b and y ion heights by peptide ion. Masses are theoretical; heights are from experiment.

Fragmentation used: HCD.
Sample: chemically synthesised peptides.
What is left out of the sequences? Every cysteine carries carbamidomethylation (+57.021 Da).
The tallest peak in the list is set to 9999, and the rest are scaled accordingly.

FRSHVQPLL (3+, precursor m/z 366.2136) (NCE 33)
132.102(3828) y1
245.186(176) y2
264.638(2281) b4^2+
304.177(381) b2
314.172(1979) b5^2+
378.201(8407) b6^2+
426.727(358) b7^2+
528.268(9999) b4
627.336(7416) b5
755.395(4218) b6

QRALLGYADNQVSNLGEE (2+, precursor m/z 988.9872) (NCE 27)
148.060(1975) y1
277.103(1854) y2
285.167(1731) b2
334.124(3071) y3
356.204(1139) b3
447.209(6957) y4
469.288(3986) b4
551.786(527) b10^2+
561.251(3237) y5
582.372(7929) b5
615.815(3037) b11^2+
639.394(1788) b6
648.284(7216) y6
665.349(2243) b12^2+
708.865(1161) b13^2+
747.352(2169) y7
765.887(4772) b14^2+
802.457(5439) b7
822.429(9999) b15^2+
850.939(1760) b16^2+
873.494(3557) b8
875.411(890) y8
915.461(2888) b17^2+
988.521(3628) b9
1102.564(1562) b10
1104.480(365) y10
1175.517(920) y11
1230.623(2993) b11
1329.691(8246) b12
1338.581(214) y12
1395.602(1140) y13
1416.723(2190) b13
1508.686(327) y14
1530.766(1590) b14
1643.850(461) b15
1700.871(240) b16

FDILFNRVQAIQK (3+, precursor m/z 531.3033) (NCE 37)
147.113(4055) y1
263.103(9999) b2
275.171(3654) y2
376.187(2102) b3
388.255(1274) y3
421.764(140) y7^2+
459.293(1343) y4
478.785(1025) y8^2+
552.320(5136) y9^2+
587.351(432) y5
608.862(4736) y10^2+
665.404(2190) y11^2+
686.420(522) y6
722.917(1432) y12^2+
842.521(375) y7
956.564(1227) y8
1103.632(2160) y9
1216.716(673) y10

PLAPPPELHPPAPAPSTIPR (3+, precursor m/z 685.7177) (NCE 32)
175.119(335) y1
211.144(9999) b2
272.172(460) y2
282.181(5522) b3
335.698(1064) y6^2+
379.234(784) b4
385.256(187) y3
419.743(867) y8^2+
455.261(224) y9^2+
476.287(86) b5
476.766(175) b9^2+
486.303(146) y4
503.788(449) y10^2+
552.314(8442) y11^2+
573.336(178) y5
573.340(178) b6
620.844(507) y12^2+
670.388(1615) y6
677.385(300) y13^2+
702.382(236) b7
741.425(312) y7
741.907(120) y14^2+
741.909(120) b15^2+
790.433(2420) y15^2+
815.466(339) b8
838.478(2113) y8
838.960(7035) y16^2+
887.486(8432) y17^2+
909.515(450) y9
923.005(2561) y18^2+
952.525(393) b9
979.547(296) y19^2+
1006.568(1532) y10
1103.621(6542) y11
1240.680(806) y12
1353.764(191) y13
1579.859(524) y15
1676.912(253) y16

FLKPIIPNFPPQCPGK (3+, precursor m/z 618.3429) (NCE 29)
147.113(1680) y1
261.160(585) b2
301.187(710) y3
343.668(407) y6^2+
392.195(6689) y7^2+
405.268(377) b7^2+
461.218(467) y4
535.823(612) b9^2+
571.277(1987) y10^2+
589.276(445) y5
599.392(622) b5
686.329(4328) y6
712.476(3879) b6
783.382(9999) y7
923.571(2463) b8
930.450(928) y8
1070.640(838) b9
1141.546(571) y10

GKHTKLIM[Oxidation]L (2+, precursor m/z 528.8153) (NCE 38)
132.102(1683) y1
186.124(7323) b2
279.137(9999) y2
323.183(1493) b3
333.208(1387) b6^2+
389.750(1924) b7^2+
392.221(1683) y3
424.230(1905) b4
436.257(3982) y7^2+
552.325(1357) b5
633.400(1515) y5
665.409(3982) b6
734.448(3276) y6
778.493(2431) b7
871.507(3093) y7

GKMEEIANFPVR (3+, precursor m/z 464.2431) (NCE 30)
175.119(1629) y1
186.124(2308) b2
259.658(396) y4^2+
274.187(1361) y2
288.128(742) b5^2+
371.240(9999) y3
446.207(632) b4
518.309(3427) y4
575.249(3383) b5
632.352(5024) y5
688.333(2514) b6
703.389(1897) y6
759.371(837) b7
873.413(1548) b8

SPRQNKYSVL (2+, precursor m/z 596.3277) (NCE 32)
132.102(1929) y1
231.170(3176) y2
305.184(2132) y5^2+
341.193(1124) b3
356.198(4834) b6^2+
437.730(7553) b7^2+
469.252(1446) b4
481.246(9984) b8^2+
530.780(6884) b9^2+
583.295(4438) b5
711.390(9999) b6
874.453(6005) b7
961.485(3069) b8

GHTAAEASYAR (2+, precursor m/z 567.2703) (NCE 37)
175.119(2697) y1
195.088(9999) b2
246.156(295) y2
296.135(2104) b3
367.172(484) b4
438.210(191) b5
496.251(495) y4
567.289(4187) y5
696.331(1304) y6
767.368(2580) y7
838.405(4787) y8
939.453(6108) y9

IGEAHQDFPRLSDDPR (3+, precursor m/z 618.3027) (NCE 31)
171.113(276) b2
175.119(769) y1
272.172(9999) y2
300.155(297) b3
371.193(93) b4
387.199(43) y3
508.251(438) b5
551.786(162) y9^2+
576.283(92) b10^2+
589.258(51) y5
609.299(170) y10^2+
632.825(34) b11^2+
636.310(203) b6
673.328(156) y11^2+
676.341(41) b12^2+
702.342(35) y6
733.855(229) b13^2+
741.858(106) y12^2+
751.337(445) b7
777.376(126) y13^2+
791.368(3349) b14^2+
841.898(58) y14^2+
870.408(182) y15^2+
898.405(144) b8

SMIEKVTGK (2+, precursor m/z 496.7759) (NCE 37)
147.113(1898) y1
204.134(2861) y2
219.080(8544) b2
266.676(137) y5^2+
305.182(8798) y3
331.198(132) y6^2+
332.164(994) b3
387.740(2380) y7^2+
404.250(5351) y4
453.260(1197) y8^2+
461.206(420) b4
532.345(5576) y5
661.388(9999) y6
688.370(583) b6
774.472(8798) y7
789.417(132) b7
846.439(104) b8
905.512(306) y8

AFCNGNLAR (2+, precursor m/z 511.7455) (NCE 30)
175.119(1060) y1
219.113(1565) b2
246.156(1043) y2
359.240(571) y3
379.143(680) b3
402.693(1915) y7^2+
473.283(546) y4
476.227(545) y8^2+
530.305(3252) y5
644.347(5859) y6
804.378(9999) y7
951.447(182) y8

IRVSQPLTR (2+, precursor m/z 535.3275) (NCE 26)
175.119(9291) y1
270.192(2737) b2
276.167(751) y2
478.785(1521) y8^2+
486.303(3410) y4
584.352(5424) b5
614.362(890) y5
701.394(2966) y6
794.488(2390) b7
800.462(9999) y7
895.536(4763) b8

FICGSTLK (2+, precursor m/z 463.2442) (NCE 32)
147.113(1765) y1
260.197(717) y2
261.160(798) b2
333.168(698) y6^2+
361.245(619) y3
389.710(217) y7^2+
448.277(553) y4
505.298(2066) y5
665.329(9999) y6
778.413(1442) y7